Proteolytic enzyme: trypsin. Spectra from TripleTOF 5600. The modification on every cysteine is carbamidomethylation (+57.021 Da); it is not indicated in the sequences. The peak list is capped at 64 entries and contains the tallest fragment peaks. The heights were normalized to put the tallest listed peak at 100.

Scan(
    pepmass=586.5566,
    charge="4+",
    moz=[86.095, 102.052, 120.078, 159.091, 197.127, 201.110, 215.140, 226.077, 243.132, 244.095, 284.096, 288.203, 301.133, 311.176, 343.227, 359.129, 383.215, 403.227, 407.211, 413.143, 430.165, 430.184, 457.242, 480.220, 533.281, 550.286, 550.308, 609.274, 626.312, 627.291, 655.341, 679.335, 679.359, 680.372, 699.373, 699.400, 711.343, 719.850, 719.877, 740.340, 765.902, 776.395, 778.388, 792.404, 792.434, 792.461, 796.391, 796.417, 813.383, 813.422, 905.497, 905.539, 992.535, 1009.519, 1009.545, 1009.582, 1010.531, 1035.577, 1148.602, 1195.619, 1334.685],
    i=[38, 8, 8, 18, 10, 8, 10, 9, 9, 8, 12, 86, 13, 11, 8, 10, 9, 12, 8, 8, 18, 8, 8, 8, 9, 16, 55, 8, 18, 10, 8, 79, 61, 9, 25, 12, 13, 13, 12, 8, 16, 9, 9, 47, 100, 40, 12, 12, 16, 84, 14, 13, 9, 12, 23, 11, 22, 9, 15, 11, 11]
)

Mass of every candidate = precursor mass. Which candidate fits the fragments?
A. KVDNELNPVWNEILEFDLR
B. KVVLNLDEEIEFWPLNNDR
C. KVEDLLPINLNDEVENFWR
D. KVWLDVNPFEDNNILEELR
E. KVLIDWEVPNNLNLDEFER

KVDNELNPVWNEILEFDLR, candidate A. b and y ions matched: 18 for A, 0 for B, 0 for C, 2 for D and 0 for E.

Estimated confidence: secure
Fragment annotation: y2 (288.203), y3 (403.227), y4 (550.308), y5 (679.335), y6 (792.434), y7 (905.497), y9 (1148.602), y10 (1334.685), y12 2+ (765.902), b4 (457.242), b6 (699.373), b7 (813.422), b7 2+ (407.211), b9 (1009.519), b10 (1195.619), b11 2+ (655.341), b12 2+ (719.850), b13 2+ (776.395), y4-NH3 (533.281), b7-NH3 (796.391), b12-NH3 2+ (711.343), internal PV (197.127), internal NE (244.095), internal WN (301.133), Imm-L/I (86.095), Imm-F (120.078), Imm-W (159.091)